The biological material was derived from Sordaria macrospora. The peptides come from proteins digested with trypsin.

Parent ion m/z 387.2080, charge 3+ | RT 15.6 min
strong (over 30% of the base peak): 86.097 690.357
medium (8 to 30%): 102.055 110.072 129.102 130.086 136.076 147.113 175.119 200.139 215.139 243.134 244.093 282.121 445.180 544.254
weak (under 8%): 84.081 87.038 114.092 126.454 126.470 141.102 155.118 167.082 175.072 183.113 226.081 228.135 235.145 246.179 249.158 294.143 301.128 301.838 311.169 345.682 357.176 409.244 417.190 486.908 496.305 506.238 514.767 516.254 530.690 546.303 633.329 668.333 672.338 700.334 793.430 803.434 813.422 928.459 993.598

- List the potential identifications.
  LENIGSHYVK
Match confidence: high, 99%

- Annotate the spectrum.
  147.113 y1, 246.179 y2, 409.244 y3, 546.303 y4, 633.329 y5, 690.357 y6, 345.682 y6(2+), 803.434 y7, 243.134 b2, 357.176 b3, 129.102 y1-18, 130.086 y1-17, 514.767 y9-18(2+), 215.139 a2, 200.139 internal-NI-28, 226.081 internal-EN-18, 228.135 internal-NI, 244.093 internal-EN, 282.121 internal-GSH, 301.128 internal-HY, 445.180 internal-GSHY, 84.081 imm(K-17), 86.097 imm(L/I), 102.055 imm(E), 110.072 imm(H), 136.076 imm(Y)

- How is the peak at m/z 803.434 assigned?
  m/z 803.434 is assigned as y7, that is, the last 7 residues (IGSHYVK), charge 1+.